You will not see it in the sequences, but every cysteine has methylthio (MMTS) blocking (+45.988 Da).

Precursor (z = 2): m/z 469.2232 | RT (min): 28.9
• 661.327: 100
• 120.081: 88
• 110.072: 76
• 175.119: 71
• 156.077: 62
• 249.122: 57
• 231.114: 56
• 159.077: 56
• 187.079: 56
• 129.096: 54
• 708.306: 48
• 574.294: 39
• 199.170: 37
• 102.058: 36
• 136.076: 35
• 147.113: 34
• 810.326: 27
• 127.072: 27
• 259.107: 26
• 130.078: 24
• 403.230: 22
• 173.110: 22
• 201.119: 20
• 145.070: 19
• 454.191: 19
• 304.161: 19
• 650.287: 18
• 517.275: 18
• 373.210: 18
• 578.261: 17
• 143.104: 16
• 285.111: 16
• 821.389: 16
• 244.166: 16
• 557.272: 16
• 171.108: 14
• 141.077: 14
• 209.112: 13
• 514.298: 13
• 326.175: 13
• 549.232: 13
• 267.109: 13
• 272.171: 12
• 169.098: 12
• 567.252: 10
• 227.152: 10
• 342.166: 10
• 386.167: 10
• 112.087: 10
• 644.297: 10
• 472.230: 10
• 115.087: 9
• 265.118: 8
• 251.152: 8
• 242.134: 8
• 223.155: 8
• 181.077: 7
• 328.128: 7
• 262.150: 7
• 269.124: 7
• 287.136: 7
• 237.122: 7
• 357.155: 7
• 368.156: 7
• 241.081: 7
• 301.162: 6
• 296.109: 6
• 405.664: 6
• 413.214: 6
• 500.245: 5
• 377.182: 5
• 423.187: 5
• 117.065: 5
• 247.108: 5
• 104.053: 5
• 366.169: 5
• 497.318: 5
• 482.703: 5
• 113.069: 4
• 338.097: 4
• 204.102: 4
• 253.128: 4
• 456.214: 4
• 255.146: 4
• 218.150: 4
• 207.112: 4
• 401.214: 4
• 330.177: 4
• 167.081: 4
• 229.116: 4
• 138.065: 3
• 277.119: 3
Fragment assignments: [(175.12, "y1 +R"), (304.16, "y2 +E"), (403.23, "y3 +V"), (517.28, "y4 +N"), (574.29, "y5 +G"), (661.33, "y6 +S"), (277.12, "b2 +EF"), (287.14, "y2-NH3"), (500.25, "y4-NH3"), (557.27, "y5-NH3"), (644.30, "y6-NH3"), (259.11, "b2-H2O"), (249.12, "a2"), (112.09, "Imm-R-NH3"), (120.08, "Imm-F")]
Plausible peptides:
1) EFSGNVER, very high
Modifications: none
Chemical formula: C39H60N12O15
Calculated mass: 936.4301 Da
Intensity explained: 29%
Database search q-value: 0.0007
Source protein: Annexin (ANXA7, A0A8V0ZHE1)
Residues: 392-399
Organism: Gallus gallus
Observed mass: 936.432 Da
Order not shown by the fragments: E1-F2

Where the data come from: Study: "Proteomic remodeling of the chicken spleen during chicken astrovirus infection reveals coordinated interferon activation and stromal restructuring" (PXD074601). Sample organism: Gallus gallus. Recorded for this sample: strain: specific-pathogen-free White Leghorn; material: spleen; time: 4 days post-infection. The digest was prepared with trypsin. Run on Q Exactive.